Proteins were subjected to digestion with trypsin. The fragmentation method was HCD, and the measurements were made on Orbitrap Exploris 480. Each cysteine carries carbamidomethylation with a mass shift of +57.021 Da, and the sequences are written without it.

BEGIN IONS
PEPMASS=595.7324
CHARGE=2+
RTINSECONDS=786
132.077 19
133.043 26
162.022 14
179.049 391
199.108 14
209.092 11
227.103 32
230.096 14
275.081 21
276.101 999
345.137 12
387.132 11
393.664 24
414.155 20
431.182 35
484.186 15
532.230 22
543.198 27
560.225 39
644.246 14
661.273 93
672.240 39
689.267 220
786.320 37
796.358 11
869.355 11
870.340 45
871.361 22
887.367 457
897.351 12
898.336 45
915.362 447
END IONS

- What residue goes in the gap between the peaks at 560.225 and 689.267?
  The residue mass of glutamate (E) is 129.043, which matches the gap of 129.042.

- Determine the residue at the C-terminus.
  Residue: cysteine (C).

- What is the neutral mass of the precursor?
  From (m/z − 1.00728) × 2 we get 1189.450 Da.

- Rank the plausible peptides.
  NCREEPEPC (confident)

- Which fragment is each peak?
  y(2) = 276.101 | a(7) = 887.367 | b(7) = 915.362 | y(1) = 179.049 | b(5) = 689.267 | a(5) = 661.273 | b(7)-NH3 = 898.336 | b(4) = 560.225 | b(5)-NH3 = 672.240 | b(6) = 786.320 | b(3) = 431.182 | int. EP = 227.103 | b(4)-NH3 = 543.198 | immonium C(cam) = 133.043 | b(6)^2+ = 393.664 | a(4) = 532.230 | b(2) = 275.081 | b(3)-NH3 = 414.155 | y(4)-H2O = 484.186 | int. EP-CO = 199.108 | b(7)-H2O = 897.351 | b(5)^2+ = 345.137 | y(3)-H2O = 387.132 | int. EP-H2O = 209.092

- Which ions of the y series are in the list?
  y1 and y2.

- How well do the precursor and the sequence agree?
  Against the calculated m/z of 595.7319, the error is +0.9 ppm.

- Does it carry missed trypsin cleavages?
  1 skipped, after R3.

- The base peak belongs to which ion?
  That's y(2) at m/z 276.101, in other words the last 2 residues (PC), charge 1+.